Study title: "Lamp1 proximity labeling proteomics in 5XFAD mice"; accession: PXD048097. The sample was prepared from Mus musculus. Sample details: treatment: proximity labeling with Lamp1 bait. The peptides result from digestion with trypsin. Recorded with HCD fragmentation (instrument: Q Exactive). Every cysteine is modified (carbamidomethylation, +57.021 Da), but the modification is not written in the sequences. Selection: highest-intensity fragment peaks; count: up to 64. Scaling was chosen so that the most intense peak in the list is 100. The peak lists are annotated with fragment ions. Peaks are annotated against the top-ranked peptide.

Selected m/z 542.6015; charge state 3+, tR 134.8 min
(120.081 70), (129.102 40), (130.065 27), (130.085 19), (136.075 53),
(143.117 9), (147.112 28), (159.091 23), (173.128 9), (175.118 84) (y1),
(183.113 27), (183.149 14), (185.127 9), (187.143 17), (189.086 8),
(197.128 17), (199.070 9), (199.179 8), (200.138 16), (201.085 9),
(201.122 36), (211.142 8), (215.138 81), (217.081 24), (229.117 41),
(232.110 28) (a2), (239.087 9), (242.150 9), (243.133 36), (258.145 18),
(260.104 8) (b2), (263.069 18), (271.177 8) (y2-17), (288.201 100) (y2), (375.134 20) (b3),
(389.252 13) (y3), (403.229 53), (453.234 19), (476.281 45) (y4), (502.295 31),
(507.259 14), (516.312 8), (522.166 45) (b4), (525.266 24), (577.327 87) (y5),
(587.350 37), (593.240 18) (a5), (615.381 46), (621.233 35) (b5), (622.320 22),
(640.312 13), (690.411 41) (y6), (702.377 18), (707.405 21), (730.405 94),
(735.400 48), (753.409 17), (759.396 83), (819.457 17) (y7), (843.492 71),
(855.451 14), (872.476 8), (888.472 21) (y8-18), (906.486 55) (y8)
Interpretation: CVDM[+15.9949]VVSELTSTIR - firm
PTMs: oxidation on M4
Molecular formula: C66H116N18O25S2
Calculated monoisotopic mass: 1624.7800 Da
Error: +1.6 ppm
Intensity explained: 32%
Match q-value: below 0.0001
Observed mass: 1624.783 Da